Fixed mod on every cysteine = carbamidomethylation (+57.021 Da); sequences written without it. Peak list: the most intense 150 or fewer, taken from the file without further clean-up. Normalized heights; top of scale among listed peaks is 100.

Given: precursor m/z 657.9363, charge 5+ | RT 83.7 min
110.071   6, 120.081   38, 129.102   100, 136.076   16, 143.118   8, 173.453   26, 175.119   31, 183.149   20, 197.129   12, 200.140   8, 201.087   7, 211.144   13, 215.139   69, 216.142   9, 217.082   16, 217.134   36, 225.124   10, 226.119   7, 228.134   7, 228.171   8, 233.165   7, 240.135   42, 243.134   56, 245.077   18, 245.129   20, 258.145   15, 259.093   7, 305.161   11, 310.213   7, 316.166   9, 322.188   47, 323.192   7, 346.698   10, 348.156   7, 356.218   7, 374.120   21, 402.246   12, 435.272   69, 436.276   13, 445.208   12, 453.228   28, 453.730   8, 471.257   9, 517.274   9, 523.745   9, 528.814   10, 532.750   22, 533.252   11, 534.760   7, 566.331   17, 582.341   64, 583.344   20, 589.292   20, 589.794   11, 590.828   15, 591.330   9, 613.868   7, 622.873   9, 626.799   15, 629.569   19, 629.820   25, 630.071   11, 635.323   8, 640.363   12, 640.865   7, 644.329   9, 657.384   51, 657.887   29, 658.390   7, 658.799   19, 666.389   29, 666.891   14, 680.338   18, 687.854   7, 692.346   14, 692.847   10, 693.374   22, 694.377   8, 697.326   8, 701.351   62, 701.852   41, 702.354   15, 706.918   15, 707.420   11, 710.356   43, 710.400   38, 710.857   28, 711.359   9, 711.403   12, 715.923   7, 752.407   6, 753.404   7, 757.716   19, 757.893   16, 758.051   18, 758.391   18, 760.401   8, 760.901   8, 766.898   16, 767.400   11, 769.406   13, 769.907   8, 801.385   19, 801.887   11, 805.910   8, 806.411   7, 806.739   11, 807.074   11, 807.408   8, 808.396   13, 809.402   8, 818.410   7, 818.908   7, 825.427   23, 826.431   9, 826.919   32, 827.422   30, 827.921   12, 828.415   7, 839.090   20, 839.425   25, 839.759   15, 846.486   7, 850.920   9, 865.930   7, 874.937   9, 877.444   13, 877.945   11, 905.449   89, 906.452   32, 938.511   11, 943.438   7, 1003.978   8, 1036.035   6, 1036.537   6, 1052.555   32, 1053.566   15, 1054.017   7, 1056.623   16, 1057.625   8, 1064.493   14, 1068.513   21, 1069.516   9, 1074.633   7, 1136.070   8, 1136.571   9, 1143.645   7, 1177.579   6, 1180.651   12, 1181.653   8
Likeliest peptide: EILPLSHHQYSNLTDEEVKNIDQFLFR
Certainty: almost certain
Chemical formula: C148H225N39O46 | Error: -0.4 ppm | Bond coverage: 16 of 26 | Observed mass: 3284.645 Da | Order not fixed by the main ion series: E1-I2, P4-N12
Annotated peaks: 435.272: y3; 215.139: a2; 582.341: y4; 701.351: b12-H2O++; 243.134: b2; 322.188: y2; 710.356: b12++; 701.852: b12-H2O++ isotope; 710.400: y5; 120.081: immonium F; 1052.555: y8; 826.919: y13++; 175.119: y1; 827.422: y13++ isotope; 710.857: b12++ isotope; 825.427: y6; 693.374: y5-NH3; 374.120: internal DEE; 583.344: y4 isotope; 183.149: internal LP-CO; 758.391: b13-H2O++ isotope; 245.077: internal DE; 766.898: b13++; 757.893: b13-H2O++; 217.082: internal TD; 136.076: immonium Y; 702.354: b12-H2O++ 2nd isotope; 590.828: y9++; 1053.566: y8 isotope; 769.406: y12++; 436.276: y3 isotope; 877.444: y14++; 211.144: internal LP; 808.396: y6-NH3; 711.403: y5 isotope; 640.363: y10++; 1180.651: y9; 827.921: y13++ 2nd isotope; 877.945: y14++ isotope; 938.511: y7; 305.161: y2-NH3; 767.400: b13++ isotope; 225.124: b2-H2O; 471.257: internal EVKN; 711.359: b12++ 2nd isotope; 591.330: y9++ isotope; 874.937: b15++; 644.329: b11-H2O++; 826.431: y6 isotope; 216.142: a2 isotope; 760.401: y12-H2O++; 694.377: y5-NH3 isotope; 228.171: internal VK; 769.907: y12++ isotope; 200.140: internal NL-CO; 809.402: y6-NH3 isotope; 760.901: y12-H2O++ isotope; 1181.653: y9 isotope; 1003.978: b17++; 865.930: b15-H2O++; 356.218: b3; 228.134: internal NL; 818.908: y13-NH3++ isotope; 818.410: y13-NH3++; 323.192: y2 isotope; 259.093: internal EE; 640.865: y10++ isotope; 110.071: immonium H

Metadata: Species in the dataset: Sulfurospirillum multivorans and Sulfurospirillum cavolei NBRC 109482. The peptides result from digestion with trypsin. MS/MS on Orbitrap Fusion, fragmentation by HCD.